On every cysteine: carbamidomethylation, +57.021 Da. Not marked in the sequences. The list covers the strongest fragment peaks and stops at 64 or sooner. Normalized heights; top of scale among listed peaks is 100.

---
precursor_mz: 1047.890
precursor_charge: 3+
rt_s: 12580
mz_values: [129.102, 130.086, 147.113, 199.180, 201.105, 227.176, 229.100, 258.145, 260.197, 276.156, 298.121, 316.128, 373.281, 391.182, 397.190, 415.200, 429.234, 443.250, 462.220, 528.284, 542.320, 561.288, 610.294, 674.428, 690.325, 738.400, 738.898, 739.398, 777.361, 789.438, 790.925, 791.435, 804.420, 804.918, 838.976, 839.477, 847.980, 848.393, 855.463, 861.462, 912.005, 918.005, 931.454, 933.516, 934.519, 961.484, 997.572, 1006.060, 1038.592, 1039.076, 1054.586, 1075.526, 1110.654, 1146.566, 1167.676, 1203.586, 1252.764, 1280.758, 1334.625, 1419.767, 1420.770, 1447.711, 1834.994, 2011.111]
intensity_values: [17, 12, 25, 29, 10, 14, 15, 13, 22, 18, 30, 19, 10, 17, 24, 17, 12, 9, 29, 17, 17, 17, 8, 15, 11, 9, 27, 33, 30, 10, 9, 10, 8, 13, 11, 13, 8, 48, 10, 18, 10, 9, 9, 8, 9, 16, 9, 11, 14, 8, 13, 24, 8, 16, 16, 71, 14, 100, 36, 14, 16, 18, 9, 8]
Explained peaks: y1 +K 147.113, y2 +E 276.156, y3 +D 391.182, y4 +A 462.220, y5 +V 561.288, y6 +E 690.325, y7 +S 777.361, y8 +A 848.393, y9 +I 961.484, y10 +N 1075.526, y11 +A 1146.566, y12 +G 1203.586, y13 +M 1334.625, y14 +L 1447.711, y18 2+ 931.454, b2 +LI 227.176, b4 +SE 443.250, b5 +V 542.320, b9 997.572, b10 +L 1110.654, b11 +G 1167.676, b12 +I 1280.758, b16 2+ 847.980, y1-H2O 129.102, y1-NH3 130.086, y2-H2O 258.145, b15-H2O 2+ 789.438, b16-H2O 2+ 838.976, a2 199.180, a12 1252.764, internal PM-CO 201.105, internal PM 229.100, internal PMSV 415.200, internal ISEV 429.234, internal PMSVL 528.284, b16-H2O 2+ M+1 839.477
Match: LISEVIGERLGIPMSVLMGANIASEVADEK
Match confidence: high
Formula: C136H233N35O45S2; Calculated mass: 3140.6461 Da; Taxon: Homo sapiens; Order taken from the database: S3-E4, I6-R9, P13-V16

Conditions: organism=Homo sapiens. The peptides result from digestion with trypsin. The technique used to fragment the peptides was HCD.